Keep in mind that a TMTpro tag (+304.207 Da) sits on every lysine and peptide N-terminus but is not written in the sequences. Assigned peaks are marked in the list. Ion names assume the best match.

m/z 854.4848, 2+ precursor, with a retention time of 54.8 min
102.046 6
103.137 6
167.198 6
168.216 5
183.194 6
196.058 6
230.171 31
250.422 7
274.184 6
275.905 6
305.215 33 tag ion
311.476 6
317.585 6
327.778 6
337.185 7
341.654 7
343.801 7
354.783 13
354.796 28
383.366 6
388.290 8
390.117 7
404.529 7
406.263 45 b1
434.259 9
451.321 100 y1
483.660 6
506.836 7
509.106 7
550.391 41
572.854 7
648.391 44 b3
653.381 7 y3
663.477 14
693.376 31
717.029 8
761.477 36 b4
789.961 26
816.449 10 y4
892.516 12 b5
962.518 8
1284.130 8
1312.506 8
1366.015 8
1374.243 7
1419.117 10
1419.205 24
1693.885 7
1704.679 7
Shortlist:
1. TIELMYSDK - very high, 99%
Elemental formula: C64[13C]14H128N12[15N]4O23S
Share of listed intensity explained: 40%
Bonds covered: 6 of 8
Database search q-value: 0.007
Taxon: Mus musculus
Precursor neutral mass: 1706.955 Da

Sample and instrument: The sample was sourced from Mus musculus. The study examines how protein solubility (the insoluble proteome) changes in mouse white adipose tissue with aging. Soluble and insoluble tissue fractions were labeled with 18-plex TMT, pooled into one mix, and analyzed as a series of basic pH reverse phase fractions. Sample conditions: run type: fraction series; material: white adipose tissue; fraction: basic pH reverse phase fraction 34. The protease here was trypsin. Note that the data were acquired on Q Exactive HF with HCD fragmentation.